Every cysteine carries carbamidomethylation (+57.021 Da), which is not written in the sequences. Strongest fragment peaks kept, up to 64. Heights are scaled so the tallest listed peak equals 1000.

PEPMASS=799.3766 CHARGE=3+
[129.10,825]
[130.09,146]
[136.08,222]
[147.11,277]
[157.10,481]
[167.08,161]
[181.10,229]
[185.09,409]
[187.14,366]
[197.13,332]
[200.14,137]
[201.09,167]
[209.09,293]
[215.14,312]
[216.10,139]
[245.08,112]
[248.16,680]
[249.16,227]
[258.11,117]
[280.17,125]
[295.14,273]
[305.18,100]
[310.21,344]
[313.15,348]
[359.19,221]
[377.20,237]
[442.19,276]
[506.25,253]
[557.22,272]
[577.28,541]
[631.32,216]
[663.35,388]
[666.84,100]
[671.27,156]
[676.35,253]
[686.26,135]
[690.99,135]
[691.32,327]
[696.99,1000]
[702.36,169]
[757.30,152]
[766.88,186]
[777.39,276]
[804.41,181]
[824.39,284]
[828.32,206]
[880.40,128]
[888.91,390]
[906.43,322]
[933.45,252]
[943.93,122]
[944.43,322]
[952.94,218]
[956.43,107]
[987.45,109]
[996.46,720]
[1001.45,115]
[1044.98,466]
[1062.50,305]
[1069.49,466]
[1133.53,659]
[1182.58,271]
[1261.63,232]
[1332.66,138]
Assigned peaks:
* 147.11 = y1
* 248.16 = y2
* 377.20 = y3
* 506.25 = y4
* 577.28 = y5
* 676.35 = y6
* 804.41 = y7
* 933.45 = y8
* 1062.50 = y9
* 1133.53 = y10
* 1261.63 = y11
* 631.32 = y11 2+
* 1332.66 = y12
* 666.84 = y12 2+
* 702.36 = y13 2+
* 766.88 = y14 2+
* 824.39 = y15 2+
* 888.91 = y16 2+
* 952.94 = y17 2+
* 996.46 = y18 2+
* 1044.98 = y19 2+
* 696.99 = y19 3+
* 209.09 = b2
* 129.10 = y1-H2O
* 130.09 = y1-NH3
* 359.19 = y3-H2O
* 880.40 = y16-NH3 2+
* 943.93 = y17-H2O 2+
* 944.43 = y17-NH3 2+
* 987.45 = y18-H2O 2+
* 1001.45 = b19-H2O 2+
* 181.10 = a2
* 280.17 = a3
* 157.10 = int(PS-CO)
* 167.08 = int(PS-H2O)
* 185.09 = int(PS)
* 197.13 = int(PV)
* 200.14 = int(AK)
* 201.09 = int(EA)
* 216.10 = int(SQ)
* 245.08 = int(ED)
* 258.11 = int(QE)
* 295.14 = int(PSQ-H2O)
* 313.15 = int(PSQ)
* 442.19 = int(PSQE)
* 557.22 = int(PSQED)
* 686.26 = int(PSQEDE)
Leading candidate: (pyro)-QPVPSQEDEAAKAEEQVAEETK
Estimated confidence: very high, 99%
Alternatives: none in contention
Chemical formula: C100H158N26O42
Error: +2.2 ppm
Explained intensity: 76%
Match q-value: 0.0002
Species: Bos taurus
Measured neutral mass: 2395.108 Da
Order taken from the database: Q1-P2

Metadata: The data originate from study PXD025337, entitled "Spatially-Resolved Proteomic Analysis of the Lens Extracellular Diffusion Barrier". The specimen is from Bos taurus. Sample conditions: material: lens cortex (laser capture microdissected). Protease used: trypsin. Mass spectrometer Q Exactive Plus, fragmentation HCD.